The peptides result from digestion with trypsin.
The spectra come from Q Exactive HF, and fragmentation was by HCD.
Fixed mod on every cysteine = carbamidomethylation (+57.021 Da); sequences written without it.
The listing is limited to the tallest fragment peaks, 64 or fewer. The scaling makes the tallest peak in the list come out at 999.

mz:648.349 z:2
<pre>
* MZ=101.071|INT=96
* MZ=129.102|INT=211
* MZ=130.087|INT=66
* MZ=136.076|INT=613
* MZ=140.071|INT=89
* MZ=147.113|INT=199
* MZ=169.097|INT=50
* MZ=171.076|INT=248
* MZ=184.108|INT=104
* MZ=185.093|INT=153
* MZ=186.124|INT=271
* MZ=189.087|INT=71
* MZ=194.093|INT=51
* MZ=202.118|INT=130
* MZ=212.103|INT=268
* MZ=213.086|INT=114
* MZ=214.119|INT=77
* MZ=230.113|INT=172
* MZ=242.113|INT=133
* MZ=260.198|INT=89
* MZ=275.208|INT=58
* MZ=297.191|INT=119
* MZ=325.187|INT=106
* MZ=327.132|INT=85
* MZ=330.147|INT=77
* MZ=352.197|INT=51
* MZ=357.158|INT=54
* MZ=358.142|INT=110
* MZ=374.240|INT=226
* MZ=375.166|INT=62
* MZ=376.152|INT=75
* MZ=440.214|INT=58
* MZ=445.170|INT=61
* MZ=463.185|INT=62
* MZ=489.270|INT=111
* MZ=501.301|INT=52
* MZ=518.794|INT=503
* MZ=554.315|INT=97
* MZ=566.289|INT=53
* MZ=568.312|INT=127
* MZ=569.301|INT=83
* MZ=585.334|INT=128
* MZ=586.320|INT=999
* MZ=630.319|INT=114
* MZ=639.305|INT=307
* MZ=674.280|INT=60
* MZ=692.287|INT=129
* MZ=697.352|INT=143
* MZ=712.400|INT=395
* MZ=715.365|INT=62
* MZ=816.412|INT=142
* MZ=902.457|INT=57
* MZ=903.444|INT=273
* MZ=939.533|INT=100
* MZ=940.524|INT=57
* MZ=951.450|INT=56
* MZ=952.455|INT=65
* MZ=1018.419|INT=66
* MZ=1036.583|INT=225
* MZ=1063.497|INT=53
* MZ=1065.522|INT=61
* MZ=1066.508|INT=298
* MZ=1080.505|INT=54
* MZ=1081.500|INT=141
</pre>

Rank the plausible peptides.
#1 STAPGGIPNPEKK: 0.99

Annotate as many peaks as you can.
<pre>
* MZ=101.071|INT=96 ?
* MZ=129.102|INT=211 y1-18
* MZ=130.087|INT=66 y1-17
* MZ=136.076|INT=613 ?
* MZ=140.071|INT=89 ?
* MZ=147.113|INT=199 y1
* MZ=169.097|INT=50 ?
* MZ=171.076|INT=248 b2-18
* MZ=184.108|INT=104 ?
* MZ=185.093|INT=153 ?
* MZ=186.124|INT=271 ?
* MZ=189.087|INT=71 b2
* MZ=194.093|INT=51 ?
* MZ=202.118|INT=130 ?
* MZ=212.103|INT=268 internal PGG
* MZ=213.086|INT=114 ?
* MZ=214.119|INT=77 ?
* MZ=230.113|INT=172 ?
* MZ=242.113|INT=133 b3-18
* MZ=260.198|INT=89 ?
* MZ=275.208|INT=58 y2
* MZ=297.191|INT=119 ?
* MZ=325.187|INT=106 internal IPN
* MZ=327.132|INT=85 ?
* MZ=330.147|INT=77 ?
* MZ=352.197|INT=51 ?
* MZ=357.158|INT=54 ?
* MZ=358.142|INT=110 ?
* MZ=374.240|INT=226 ?
* MZ=375.166|INT=62 ?
* MZ=376.152|INT=75 ?
* MZ=440.214|INT=58 ?
* MZ=445.170|INT=61 ?
* MZ=463.185|INT=62 ?
* MZ=489.270|INT=111 ?
* MZ=501.301|INT=52 y4
* MZ=518.794|INT=503 y10(2+)
* MZ=554.315|INT=97 y11(2+)
* MZ=566.289|INT=53 b7-18
* MZ=568.312|INT=127 ?
* MZ=569.301|INT=83 ?
* MZ=585.334|INT=128 ?
* MZ=586.320|INT=999 ?
* MZ=630.319|INT=114 ?
* MZ=639.305|INT=307 ?
* MZ=674.280|INT=60 ?
* MZ=692.287|INT=129 ?
* MZ=697.352|INT=143 ?
* MZ=712.400|INT=395 y6
* MZ=715.365|INT=62 ?
* MZ=816.412|INT=142 ?
* MZ=902.457|INT=57 ?
* MZ=903.444|INT=273 ?
* MZ=939.533|INT=100 y9
* MZ=940.524|INT=57 ?
* MZ=951.450|INT=56 ?
* MZ=952.455|INT=65 ?
* MZ=1018.419|INT=66 ?
* MZ=1036.583|INT=225 y10
* MZ=1063.497|INT=53 ?
* MZ=1065.522|INT=61 ?
* MZ=1066.508|INT=298 ?
* MZ=1080.505|INT=54 ?
* MZ=1081.500|INT=141 ?
</pre>

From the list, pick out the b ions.
b2.

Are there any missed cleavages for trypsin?
The sequence shows 1: after K12.